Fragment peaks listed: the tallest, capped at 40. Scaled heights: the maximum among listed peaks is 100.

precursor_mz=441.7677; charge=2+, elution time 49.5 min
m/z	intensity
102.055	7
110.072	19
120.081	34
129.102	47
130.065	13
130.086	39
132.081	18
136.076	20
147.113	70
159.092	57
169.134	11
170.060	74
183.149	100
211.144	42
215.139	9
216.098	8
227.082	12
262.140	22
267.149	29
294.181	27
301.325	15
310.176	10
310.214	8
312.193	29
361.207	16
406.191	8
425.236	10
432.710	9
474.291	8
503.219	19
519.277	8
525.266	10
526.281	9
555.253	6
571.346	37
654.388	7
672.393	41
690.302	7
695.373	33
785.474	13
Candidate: PITPLVDK (0.99)
PTMs: none
Molecular formula: C41H71N9O12
Calculated mass: 881.5222 Da
Mass error: -1.6 ppm
Share of listed intensity explained: 54%
Protein: Damage-control phosphatase ARMT1 (Armt1, A6H630)
Protein positions: 74-81
Species: Mus musculus
Observed mass: 881.521 Da
Matched peaks:
147.113  y1
262.140  y2
361.207  y3
474.291  y4
571.346  y5
672.393  y6
785.474  y7
211.144  b2
312.193  b3
129.102  y1-H2O
130.086  y1-NH3
654.388  y6-H2O
294.181  b3-H2O
183.149  a2
215.139  int. IT
310.214  int. PLV
425.236  int. PLVD

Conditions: Sample source (organism): Mus musculus. Experimental condition: strain: C57BL/10J; extract: SDS lysate, MED FASP LysC and trypsin digest. The protease used was trypsin. Fragmentation was carried out by HCD, with Q Exactive HF as the instrument.